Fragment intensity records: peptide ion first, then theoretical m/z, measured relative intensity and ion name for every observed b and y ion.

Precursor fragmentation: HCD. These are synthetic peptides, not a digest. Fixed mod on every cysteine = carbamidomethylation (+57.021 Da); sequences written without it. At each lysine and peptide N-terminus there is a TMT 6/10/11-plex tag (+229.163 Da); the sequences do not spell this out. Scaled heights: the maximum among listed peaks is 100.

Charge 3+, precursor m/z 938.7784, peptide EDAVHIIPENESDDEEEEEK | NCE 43
359.213	3	b(1)
376.276	13	y(1)
391.206	29	b(5)++
447.748	2	b(6)++
474.240	27	b(2)
505.318	9	y(2)
545.277	51	b(3)
634.361	7	y(3)
644.345	100	b(4)
763.404	6	y(4)
781.404	31	b(5)
782.396	7	b(12)++
892.446	3	y(5)
894.488	5	b(6)
1007.572	1	b(7)
1021.489	3	y(6)
1136.516	2	y(7)
1338.575	1	y(9)

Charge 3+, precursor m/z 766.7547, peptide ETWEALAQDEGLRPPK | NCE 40
237.168	2	y(2)++
285.694	6	y(3)++
359.213	25	b(1)
376.276	100	y(1)
448.798	13	y(6)++
460.260	14	b(2)
473.328	29	y(2)
513.319	23	y(7)++
570.381	33	y(3)
570.832	2	y(8)++
646.340	15	b(3)
670.380	6	y(10)++
762.441	6	y(12)++
775.382	26	b(4)
846.419	27	b(5)
896.588	5	y(6)
920.002	3	y(14)++
959.504	15	b(6)
970.526	5	y(15)++
1025.630	9	y(7)
1030.541	8	b(7)
1140.657	5	y(8)
1268.716	4	y(9)
1273.626	6	b(9)
1339.753	8	y(10)
1523.874	4	y(12)

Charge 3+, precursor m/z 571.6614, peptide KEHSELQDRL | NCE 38
132.102	7	y(1)
288.203	85	y(2)
294.218	18	b(1)++
358.739	59	b(2)++
403.230	2	y(3)
427.268	54	b(3)++
470.784	19	b(4)++
499.257	7	y(8)++
531.289	15	y(4)
535.306	86	b(5)++
587.428	8	b(1)
591.848	47	b(6)++
644.373	21	y(5)
655.877	27	b(7)++
713.391	100	b(8)++
716.471	4	b(2)
773.415	11	y(6)
860.447	27	y(7)
997.506	20	y(8)
1126.549	6	y(9)

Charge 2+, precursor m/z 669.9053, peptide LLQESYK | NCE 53
343.254	100	b(1)
376.276	24	y(1)
456.338	31	b(2)
539.339	7	y(2)
584.397	14	b(3)
626.371	6	y(3)
713.440	5	b(4)
755.414	2	y(4)
800.472	1	b(5)

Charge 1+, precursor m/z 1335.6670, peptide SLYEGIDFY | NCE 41
317.202	100	b(1)
430.286	60	b(2)
593.350	29	b(3)
722.392	24	b(4)
779.414	15	b(5)
1007.525	3	b(7)

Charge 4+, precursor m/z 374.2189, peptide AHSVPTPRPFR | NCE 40
175.119	46	y(1)
210.124	2	y(3)++
219.637	67	b(2)++
263.153	17	b(3)++
288.174	1	y(4)++
301.207	100	b(1)
312.687	1	b(4)++
322.187	5	y(2)
336.701	25	y(5)++
359.212	7	b(8)+++
387.224	5	y(6)++
419.240	48	y(3)
435.751	15	y(7)++
438.266	60	b(2)
485.285	2	y(8)++
525.298	18	b(3)
528.801	2	y(9)++
624.367	5	b(4)
672.394	5	y(5)
773.442	2	y(6)
870.494	2	y(7)

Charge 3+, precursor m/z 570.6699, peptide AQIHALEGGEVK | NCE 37
301.207	3	b(1)
340.208	100	b(4)++
375.727	57	b(5)++
376.276	22	y(1)
429.266	26	b(2)
432.269	9	b(6)++
475.344	16	y(2)
496.790	8	b(7)++
525.301	3	b(8)++
542.350	56	b(3)
553.811	3	b(9)++
584.830	1	y(9)++
604.387	4	y(3)
618.333	3	b(10)++
661.408	10	y(4)
679.409	9	b(4)
718.430	34	y(5)
750.446	4	b(5)
847.472	23	y(6)
863.530	1	b(6)
960.556	12	y(7)
1031.593	6	y(8)

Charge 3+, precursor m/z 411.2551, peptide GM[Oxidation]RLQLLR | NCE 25
175.119	100	y(1)
201.147	3	y(3)++
265.176	2	y(4)++
287.192	7	b(1)
288.203	26	y(2)
295.668	20	b(3)++
321.719	7	y(5)++
352.210	4	b(4)++
399.769	36	y(6)++
401.287	52	y(3)
416.239	21	b(5)++
434.227	10	b(2)
472.781	37	b(6)++
473.287	26	y(7)++
529.346	91	y(4)
642.430	35	y(5)